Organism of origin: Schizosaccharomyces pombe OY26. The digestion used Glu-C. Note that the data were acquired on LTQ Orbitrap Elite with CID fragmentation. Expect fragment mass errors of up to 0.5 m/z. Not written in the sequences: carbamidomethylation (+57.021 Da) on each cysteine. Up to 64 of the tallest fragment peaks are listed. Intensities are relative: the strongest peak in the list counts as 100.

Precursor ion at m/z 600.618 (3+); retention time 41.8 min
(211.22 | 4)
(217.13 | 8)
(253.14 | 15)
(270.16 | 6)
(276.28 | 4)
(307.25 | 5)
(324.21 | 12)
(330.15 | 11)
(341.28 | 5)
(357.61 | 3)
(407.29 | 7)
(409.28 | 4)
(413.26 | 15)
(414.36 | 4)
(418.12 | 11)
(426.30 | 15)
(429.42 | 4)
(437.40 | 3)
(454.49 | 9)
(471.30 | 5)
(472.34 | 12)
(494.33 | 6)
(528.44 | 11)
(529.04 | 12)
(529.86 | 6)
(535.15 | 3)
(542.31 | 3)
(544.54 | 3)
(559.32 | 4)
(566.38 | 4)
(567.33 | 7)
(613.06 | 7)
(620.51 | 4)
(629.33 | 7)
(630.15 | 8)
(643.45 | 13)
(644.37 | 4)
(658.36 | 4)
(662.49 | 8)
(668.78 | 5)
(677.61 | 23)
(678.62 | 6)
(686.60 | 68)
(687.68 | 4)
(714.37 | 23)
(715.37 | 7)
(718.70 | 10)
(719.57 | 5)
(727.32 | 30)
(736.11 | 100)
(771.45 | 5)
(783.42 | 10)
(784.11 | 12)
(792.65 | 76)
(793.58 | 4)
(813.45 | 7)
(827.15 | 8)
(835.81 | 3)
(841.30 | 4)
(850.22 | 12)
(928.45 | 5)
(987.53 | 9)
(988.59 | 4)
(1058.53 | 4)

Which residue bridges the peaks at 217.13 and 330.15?
Delta = 113.02; match: leucine or isoleucine (L/I) (residue mass 113.08).

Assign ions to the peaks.
276.28 [y2] | 413.26 [y3] | 528.44 [y4] | 643.45 [y5] | 714.37 [y6] | 813.45 [y7] | 928.45 [y8] | 529.04 [y9 2+] | 629.33 [y11 2+] | 686.60 [y12 2+] | 736.11 [y13 2+] | 792.65 [y14 2+] | 850.22 [y15 2+] | 217.13 [b2] | 330.15 [b3] | 429.42 [b4] | 987.53 [b9] | 494.33 [b9 2+] | 827.15 [b15 2+] | 677.61 [y12-H2O 2+] | 783.42 [y14-H2O 2+] | 414.36 [y3 M+1] | 644.37 [y5 M+1] | 715.37 [y6 M+1] | 988.59 [b9 M+1]

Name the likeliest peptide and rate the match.
1) TDIVNSNKDVADDHKE (0.99)

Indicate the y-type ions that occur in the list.
y2, y3, y4, y5, y6, y7, y8, y9, y11, y12, y13, y14 and y15.

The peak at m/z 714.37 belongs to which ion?
Peak at m/z 714.37, assigned y6: the last 6 residues (ADDHKE), charge 1+.